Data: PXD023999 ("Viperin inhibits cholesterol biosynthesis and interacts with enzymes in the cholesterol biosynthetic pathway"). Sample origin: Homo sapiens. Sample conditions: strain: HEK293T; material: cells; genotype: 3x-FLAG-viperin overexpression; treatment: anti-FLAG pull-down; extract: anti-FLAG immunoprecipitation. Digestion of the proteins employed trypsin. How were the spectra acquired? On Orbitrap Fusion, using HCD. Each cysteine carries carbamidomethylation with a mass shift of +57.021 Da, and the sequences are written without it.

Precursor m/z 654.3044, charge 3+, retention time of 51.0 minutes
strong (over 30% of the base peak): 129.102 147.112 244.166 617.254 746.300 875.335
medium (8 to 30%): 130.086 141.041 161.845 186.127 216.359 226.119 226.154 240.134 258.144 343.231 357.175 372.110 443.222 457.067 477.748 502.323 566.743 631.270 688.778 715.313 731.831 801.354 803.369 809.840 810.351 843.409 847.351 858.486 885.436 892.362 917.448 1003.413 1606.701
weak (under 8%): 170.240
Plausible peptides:
* RSEEDEEKEEDIEVPK: high
Modifications: none; Error: +0.2 ppm; Matched intensity: 63%; Backbone bonds with an ion: 10 of 15; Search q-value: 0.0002; From protein: Endoribonuclease Dicer (DICER1, Q9UPY3)
Explained peaks: 129.102 = y1-H2O, 130.086 = y1-NH3, 147.112 = y1, 226.154 = y2-H2O, 240.134 = int EK-H2O, 244.166 = y2, 258.144 = int EK, 343.231 = y3, 566.743 = b9++, 617.254 = b5, 631.270 = b10++, 688.778 = b11++, 746.300 = b6, 809.840 = b13++, 875.335 = b7, 1003.413 = b8